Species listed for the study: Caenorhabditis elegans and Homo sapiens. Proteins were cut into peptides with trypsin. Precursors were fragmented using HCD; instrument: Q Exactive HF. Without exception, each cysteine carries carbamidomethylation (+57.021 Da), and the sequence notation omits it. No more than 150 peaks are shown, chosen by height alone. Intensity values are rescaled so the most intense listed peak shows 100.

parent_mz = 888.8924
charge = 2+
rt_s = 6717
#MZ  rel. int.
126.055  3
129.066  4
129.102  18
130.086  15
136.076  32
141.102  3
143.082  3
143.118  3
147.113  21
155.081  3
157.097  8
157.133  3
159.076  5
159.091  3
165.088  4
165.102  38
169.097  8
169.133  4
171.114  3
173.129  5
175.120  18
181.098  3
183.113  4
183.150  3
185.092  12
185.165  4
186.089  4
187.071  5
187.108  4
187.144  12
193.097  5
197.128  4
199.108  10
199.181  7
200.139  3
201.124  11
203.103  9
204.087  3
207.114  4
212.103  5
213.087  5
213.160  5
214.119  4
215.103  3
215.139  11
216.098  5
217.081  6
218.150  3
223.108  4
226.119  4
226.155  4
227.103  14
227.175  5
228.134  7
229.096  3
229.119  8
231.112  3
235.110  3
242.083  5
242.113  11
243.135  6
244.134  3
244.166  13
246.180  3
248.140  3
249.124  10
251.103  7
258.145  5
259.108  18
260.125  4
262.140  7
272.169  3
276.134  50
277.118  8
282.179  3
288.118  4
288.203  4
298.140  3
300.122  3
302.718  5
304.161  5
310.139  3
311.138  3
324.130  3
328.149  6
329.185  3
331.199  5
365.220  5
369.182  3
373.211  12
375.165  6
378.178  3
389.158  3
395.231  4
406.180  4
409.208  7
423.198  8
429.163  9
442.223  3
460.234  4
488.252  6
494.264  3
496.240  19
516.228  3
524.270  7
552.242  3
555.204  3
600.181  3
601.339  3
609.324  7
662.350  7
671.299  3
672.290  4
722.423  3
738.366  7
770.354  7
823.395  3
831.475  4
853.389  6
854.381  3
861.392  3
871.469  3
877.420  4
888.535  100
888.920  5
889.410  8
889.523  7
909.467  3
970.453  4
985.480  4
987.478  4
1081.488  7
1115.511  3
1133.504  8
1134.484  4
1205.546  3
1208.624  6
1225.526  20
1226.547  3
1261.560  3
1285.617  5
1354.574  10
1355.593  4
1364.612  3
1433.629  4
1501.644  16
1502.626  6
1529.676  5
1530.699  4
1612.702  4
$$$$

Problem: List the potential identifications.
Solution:
#1 FQFEGSNNDELSFDK, near certain, 99%

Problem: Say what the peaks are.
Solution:
129.102	y1-H2O
130.086	y1-NH3
147.113	y1
248.140	a2
259.108	b2-NH3
262.140	y2
276.134	b2
406.180	b3-NH3
409.208	y3
423.198	b3
496.240	y4
552.242	b4
609.324	y5
738.366	y6
853.389	y7
1081.488	y9
1225.526	y11
1354.574	y12
1501.644	y13